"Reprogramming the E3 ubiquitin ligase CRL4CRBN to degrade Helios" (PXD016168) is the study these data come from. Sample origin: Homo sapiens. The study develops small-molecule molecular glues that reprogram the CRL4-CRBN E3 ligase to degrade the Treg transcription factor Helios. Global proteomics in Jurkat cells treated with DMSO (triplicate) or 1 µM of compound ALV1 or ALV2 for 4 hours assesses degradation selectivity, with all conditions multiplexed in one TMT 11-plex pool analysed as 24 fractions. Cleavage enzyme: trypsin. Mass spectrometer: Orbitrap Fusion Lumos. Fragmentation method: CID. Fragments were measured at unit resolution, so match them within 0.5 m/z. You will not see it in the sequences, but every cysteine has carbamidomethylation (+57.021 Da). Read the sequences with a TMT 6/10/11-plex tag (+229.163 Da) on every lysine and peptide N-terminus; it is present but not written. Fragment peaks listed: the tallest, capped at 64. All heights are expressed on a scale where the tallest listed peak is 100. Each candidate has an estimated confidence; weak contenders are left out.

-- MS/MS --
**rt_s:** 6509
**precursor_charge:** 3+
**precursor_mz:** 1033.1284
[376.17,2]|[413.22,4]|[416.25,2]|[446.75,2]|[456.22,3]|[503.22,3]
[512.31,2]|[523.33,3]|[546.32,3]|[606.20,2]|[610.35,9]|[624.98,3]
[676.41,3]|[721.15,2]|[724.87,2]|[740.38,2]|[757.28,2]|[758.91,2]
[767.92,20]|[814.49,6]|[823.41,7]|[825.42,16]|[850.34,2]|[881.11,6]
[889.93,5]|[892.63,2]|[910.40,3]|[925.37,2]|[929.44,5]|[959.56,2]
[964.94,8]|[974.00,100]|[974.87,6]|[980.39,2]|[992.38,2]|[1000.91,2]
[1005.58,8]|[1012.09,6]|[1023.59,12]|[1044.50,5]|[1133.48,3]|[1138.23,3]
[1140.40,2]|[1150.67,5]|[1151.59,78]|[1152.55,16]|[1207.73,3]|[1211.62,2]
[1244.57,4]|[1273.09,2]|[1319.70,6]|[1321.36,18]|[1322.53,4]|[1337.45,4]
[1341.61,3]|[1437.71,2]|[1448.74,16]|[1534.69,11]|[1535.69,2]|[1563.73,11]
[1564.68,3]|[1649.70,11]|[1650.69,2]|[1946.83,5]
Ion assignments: 974.00 [y15²⁺]; 1151.59 [b8]; 767.92 [y11²⁺]; 825.42 [y12²⁺]; 1448.74 [b11]; 1152.55 [b8 iso1]; 1023.59 [b7]; 1534.69 [y11]; 1563.73 [b12]; 1649.70 [y12]; 610.35 [y3]; 964.94 [y15-H2O²⁺]; 1005.58 [b7-H2O]; 823.41 [b5]; 814.49 [y5]; 1319.70 [b10]; 929.44 [y6]; 1946.83 [y15]; 1044.50 [y7]; 889.93 [y13²⁺]; 1244.57 [b20²⁺]; 523.33 [y2]; 1341.61 [y21²⁺]; 1564.68 [b12 iso1]; 676.41 [b4]; 910.40 [b6]; 1138.23 [y18²⁺]; 740.38 [y4-NH3]; 1211.62 [y19²⁺]; 1535.69 [y11 iso1]; 376.17 [y1]; 724.87 [b11²⁺]; 416.25 [b2]; 1437.71 [y10]; 1650.69 [y12 iso1]
First choice: GEPYM[Oxidation]SIQPAEDPDDYDDGFSM[Oxidation]K
Estimated confidence: 0.99
Molecular formula: C128[13C]8H199N27[15N]2O49S2; Monoisotopic mass: 3096.3622 Da; Bonds covered: 16 of 22; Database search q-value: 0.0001; From protein: SWI/SNF-related matrix-associated actin-dependent regulator of chromatin subfamily E member 1 (SMARCE1, Q969G3); Organism: Homo sapiens; Measured neutral mass: 3096.363 Da; Order not shown by the fragments: G1-E2, P3-Y4, P9-A10, D14-Y16, G19-F20